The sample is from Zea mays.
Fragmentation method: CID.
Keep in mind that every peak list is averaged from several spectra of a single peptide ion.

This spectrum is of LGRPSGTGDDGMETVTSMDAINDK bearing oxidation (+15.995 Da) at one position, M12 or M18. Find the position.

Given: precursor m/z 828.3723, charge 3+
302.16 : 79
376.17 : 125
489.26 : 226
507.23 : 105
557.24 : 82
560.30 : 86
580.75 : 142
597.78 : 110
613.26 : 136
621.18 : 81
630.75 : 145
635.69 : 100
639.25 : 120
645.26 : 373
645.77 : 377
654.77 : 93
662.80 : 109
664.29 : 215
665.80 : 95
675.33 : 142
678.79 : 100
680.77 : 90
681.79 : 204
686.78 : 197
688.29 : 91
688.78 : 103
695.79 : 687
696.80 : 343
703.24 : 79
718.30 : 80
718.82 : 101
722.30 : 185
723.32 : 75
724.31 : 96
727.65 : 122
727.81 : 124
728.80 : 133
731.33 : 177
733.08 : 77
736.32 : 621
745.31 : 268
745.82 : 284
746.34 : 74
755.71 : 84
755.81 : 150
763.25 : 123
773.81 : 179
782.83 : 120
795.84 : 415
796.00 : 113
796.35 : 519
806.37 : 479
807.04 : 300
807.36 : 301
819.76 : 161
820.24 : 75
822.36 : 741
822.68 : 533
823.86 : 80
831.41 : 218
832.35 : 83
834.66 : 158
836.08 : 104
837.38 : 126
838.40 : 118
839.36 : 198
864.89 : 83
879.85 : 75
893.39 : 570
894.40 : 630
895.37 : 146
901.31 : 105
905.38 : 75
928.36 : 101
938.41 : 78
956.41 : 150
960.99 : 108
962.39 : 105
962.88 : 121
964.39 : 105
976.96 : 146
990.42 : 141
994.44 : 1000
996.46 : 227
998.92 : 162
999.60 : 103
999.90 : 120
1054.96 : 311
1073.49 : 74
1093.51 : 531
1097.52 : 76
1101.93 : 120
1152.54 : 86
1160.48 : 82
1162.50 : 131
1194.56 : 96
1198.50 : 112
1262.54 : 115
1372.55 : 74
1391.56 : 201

The ion evidence from b14^2+ at 695.79, y8 at 893.39 and y9 at 994.44 matches a modified M12 and not a modification on M18. The modification is placed on M12, which gives LGRPSGTGDDGM[Oxidation]ETVTSMDAINDK.

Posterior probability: 0.99
Annotation: y9 = 994.44, parent-H2O^3+ = 822.36, b14^2+ = 695.79, y8 iso1 = 894.40, b15-H2O^2+ = 736.32, y8 = 893.39, parent-NH3^3+ = 822.68, y10 = 1093.51, b16^2+ iso1 = 796.35, y7 = 806.37, b16^2+ = 795.84, b13^2+ iso1 = 645.77, b13^2+ = 645.26, b15^2+ iso1 = 745.82, b15^2+ = 745.31, y4 = 489.26, b17^2+ = 839.36, b14-H2O^2+ = 686.78, y14-NH3^2+ = 755.81, b10 = 956.41, b12^2+ = 580.75, y6 = 675.33, y3 = 376.17, b19^2+ iso1 = 962.88, y11^2+ = 597.78, b19^2+ = 962.39, b11^2+ = 507.23, y11 = 1194.56, y5 = 560.30, b12 = 1160.48, b10-H2O = 938.41, b14-H2O = 1372.55